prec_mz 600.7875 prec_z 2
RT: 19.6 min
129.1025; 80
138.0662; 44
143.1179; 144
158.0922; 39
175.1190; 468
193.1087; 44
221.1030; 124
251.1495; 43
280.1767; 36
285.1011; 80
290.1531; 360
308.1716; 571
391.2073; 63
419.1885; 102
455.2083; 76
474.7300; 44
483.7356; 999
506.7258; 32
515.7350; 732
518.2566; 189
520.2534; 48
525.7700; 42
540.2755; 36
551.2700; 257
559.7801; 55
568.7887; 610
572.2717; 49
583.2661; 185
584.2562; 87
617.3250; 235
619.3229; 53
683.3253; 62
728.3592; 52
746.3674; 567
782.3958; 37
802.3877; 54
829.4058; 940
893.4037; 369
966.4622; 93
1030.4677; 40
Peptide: GLHM[+15.9949]EVVEDR
Probability correct: 99%
PTMs: oxidation on M4; Mass error: -0.0 ppm; Bond coverage: 8 of 9; Order taken from the database: E8-D9
Identified fragments:
175.1190,y1 +R
419.1885,y3 +ED
518.2566,y4 +V
617.3250,y5 +V
746.3674,y6 +E
893.4037,y7 +M[+15.9949]
1030.4677,y8 +H
515.7350,y8(2+)
572.2717,y9(2+) +L
308.1716,b3 +GLH
455.2083,b4 +M[+15.9949]
683.3253,b6 +EV
158.0922,y1-NH3
728.3592,y6-H2O
829.4058,y7-CH4SO
966.4622,y8-CH4SO
483.7356,y8-CH4SO(2+)
506.7258,y8-H2O(2+)
540.2755,y9-CH4SO(2+)
391.2073,b4-CH4SO
520.2534,b5-CH4SO
619.3229,b6-CH4SO
143.1179,a2
280.1767,a3
568.7887,precursor-CH4SO(2+)
251.1495,internal LH
285.1011,internal HM[+15.9949]

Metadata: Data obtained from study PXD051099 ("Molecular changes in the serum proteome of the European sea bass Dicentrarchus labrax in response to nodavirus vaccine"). The sample was taken from Dicentrarchus labrax. Conditions of this sample: material: blood serum. Enzyme: trypsin. Mass spectrometer: Orbitrap Exploris 480.